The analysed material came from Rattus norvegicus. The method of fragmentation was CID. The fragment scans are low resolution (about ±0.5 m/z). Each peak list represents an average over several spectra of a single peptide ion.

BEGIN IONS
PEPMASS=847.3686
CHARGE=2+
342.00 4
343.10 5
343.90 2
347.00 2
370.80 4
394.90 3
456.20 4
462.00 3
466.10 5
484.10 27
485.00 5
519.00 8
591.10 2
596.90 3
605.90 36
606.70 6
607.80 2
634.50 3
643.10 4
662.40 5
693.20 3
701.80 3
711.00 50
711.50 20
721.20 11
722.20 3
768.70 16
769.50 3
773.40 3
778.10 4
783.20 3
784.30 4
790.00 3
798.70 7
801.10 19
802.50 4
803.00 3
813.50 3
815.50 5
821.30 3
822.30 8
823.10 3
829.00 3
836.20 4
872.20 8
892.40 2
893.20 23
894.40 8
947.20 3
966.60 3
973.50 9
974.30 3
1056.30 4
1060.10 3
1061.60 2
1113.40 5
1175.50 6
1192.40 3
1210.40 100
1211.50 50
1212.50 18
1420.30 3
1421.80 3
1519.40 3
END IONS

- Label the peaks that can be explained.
  a4 (343.10), y3 (347.00), a5 (456.20), y4 (462.00), b5-H2O (466.10), b5 (484.10), b5 M+1 (485.00), y5 (519.00), y12²⁺ (605.90), y13²⁺ (662.40), y14²⁺ (711.00), y7 (721.20), y7 M+1 (722.20), y15²⁺ (768.70), b8-H2O (783.20), b8 (801.10), y8 (822.30), b9 (872.20), y9 (893.20), b10 (973.50), y10 (1056.30), y11 (1113.40), b12 (1175.50), y12-H2O (1192.40), y12 (1210.40), y12 M+1 (1211.50), b16 (1519.40)

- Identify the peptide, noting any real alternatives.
  SADPLPGYATSDGDGDR (99%)

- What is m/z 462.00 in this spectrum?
  m/z 462.00 is labelled y4, which refers to the last 4 residues (DGDR), charge 1+.

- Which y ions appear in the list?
  y3, y4, y5, y7, y8, y9, y10, y11, y12, y13, y14 and y15.

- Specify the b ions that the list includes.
  b5, b8, b9, b10, b12 and b16.